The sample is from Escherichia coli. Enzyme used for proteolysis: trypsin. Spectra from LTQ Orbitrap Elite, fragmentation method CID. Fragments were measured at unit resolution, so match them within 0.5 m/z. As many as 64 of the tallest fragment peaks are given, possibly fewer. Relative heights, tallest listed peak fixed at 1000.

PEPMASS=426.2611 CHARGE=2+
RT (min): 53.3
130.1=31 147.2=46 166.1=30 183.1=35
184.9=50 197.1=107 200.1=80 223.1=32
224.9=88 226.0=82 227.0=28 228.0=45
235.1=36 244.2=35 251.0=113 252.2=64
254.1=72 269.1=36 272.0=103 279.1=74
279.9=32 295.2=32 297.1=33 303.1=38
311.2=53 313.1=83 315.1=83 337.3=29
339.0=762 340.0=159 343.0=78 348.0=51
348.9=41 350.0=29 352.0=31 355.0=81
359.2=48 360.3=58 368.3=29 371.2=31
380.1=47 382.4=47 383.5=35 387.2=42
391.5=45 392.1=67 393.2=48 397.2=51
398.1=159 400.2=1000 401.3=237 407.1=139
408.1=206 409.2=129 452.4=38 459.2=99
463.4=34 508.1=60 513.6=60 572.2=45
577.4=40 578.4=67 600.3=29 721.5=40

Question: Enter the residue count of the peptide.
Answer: 7 residues in total.

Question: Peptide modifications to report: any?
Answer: Yes. Mods: cyclisation to pyroglutamate on the N-terminus.

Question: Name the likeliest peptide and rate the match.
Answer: [-17.0265]-QLNIPRK
How sure: 99%

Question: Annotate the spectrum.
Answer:
197.1  a2
224.9  b2
303.1  y2
311.2  a3
339.0  b3
400.2  y3
401.3  y3 13C